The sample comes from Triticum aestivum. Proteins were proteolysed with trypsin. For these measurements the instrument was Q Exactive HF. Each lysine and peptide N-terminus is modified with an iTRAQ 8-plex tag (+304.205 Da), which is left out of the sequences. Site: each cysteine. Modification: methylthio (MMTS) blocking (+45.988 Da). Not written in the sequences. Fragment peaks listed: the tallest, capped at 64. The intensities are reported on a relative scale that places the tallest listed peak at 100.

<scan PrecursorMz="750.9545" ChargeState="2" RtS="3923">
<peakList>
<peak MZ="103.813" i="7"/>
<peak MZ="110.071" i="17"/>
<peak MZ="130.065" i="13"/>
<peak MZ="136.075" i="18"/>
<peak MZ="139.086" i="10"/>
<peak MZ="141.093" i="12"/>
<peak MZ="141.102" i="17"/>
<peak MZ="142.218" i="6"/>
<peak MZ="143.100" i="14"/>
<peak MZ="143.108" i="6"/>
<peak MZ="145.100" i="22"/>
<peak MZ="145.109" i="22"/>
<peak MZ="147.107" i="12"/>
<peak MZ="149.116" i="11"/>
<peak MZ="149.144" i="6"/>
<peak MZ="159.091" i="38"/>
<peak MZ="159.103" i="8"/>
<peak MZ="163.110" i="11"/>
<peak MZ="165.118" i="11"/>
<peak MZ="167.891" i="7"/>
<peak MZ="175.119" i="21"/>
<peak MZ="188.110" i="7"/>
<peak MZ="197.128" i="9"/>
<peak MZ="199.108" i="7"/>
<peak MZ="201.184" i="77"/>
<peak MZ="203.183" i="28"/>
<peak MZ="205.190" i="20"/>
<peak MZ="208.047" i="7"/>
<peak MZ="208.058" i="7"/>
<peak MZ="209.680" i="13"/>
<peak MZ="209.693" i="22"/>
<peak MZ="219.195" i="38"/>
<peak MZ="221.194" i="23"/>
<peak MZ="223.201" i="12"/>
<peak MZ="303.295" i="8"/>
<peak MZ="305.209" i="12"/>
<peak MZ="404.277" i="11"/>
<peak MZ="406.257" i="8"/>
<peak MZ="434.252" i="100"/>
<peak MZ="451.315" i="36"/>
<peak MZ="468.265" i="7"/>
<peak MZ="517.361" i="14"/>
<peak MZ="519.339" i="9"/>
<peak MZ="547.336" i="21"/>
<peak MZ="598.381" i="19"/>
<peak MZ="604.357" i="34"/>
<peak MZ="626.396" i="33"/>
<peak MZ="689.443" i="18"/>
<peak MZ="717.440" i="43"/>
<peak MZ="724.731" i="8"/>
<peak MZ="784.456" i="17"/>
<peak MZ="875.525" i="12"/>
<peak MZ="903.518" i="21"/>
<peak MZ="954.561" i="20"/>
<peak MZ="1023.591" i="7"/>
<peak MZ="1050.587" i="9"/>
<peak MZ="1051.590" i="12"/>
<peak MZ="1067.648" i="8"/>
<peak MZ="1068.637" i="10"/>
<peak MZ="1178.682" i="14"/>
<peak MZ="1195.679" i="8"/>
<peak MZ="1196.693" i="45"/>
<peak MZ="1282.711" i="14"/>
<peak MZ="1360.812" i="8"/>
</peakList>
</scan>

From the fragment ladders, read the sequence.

Precursor m/z 750.9545, charge 2+, neutral mass 1499.894 Da.

The y ions, taken from the C-terminus, build up from water plus a proton (19.018):
y1 451.315: +432.297 = K(+304.21)
y2 598.381: +147.066 = F
y3 784.456: +186.075 = W
y5 954.561: +170.105 = a gap that could be A + V, or G + L/I
y6 1067.648: +113.087 = L/I
Intact peptide (MH+) less the final y ion: 433.25 = E with the terminal +304.21

Take a proton (1.007) as the start and read the b series from the N-terminus:
b1 434.252: +433.245 = E with the terminal +304.21
b2 547.336: +113.084 = L/I
b3 604.357: +57.021 = G
b4 717.440: +113.083 = L/I
b5 903.518: +186.078 = W
b6 1050.587: +147.069 = F
The whole peptide (MH+ - H2O) lies 432.30 above the last b ion, matching K(+304.21)

The assignment is EIGLWFK, and calculation gives its mass as 1499.896 Da. The ladders do not distinguish L from I.

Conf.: high
Fragment matches:
Imm-W	159.09
tag ion	305.21
a1	406.26
b1	434.25
y1	451.32
a2	519.34
b2	547.34
y2	598.38
b3	604.36
a4	689.44
b4	717.44
y3	784.46
a5	875.53
b5	903.52
y5	954.56
b6	1050.59
y6	1067.65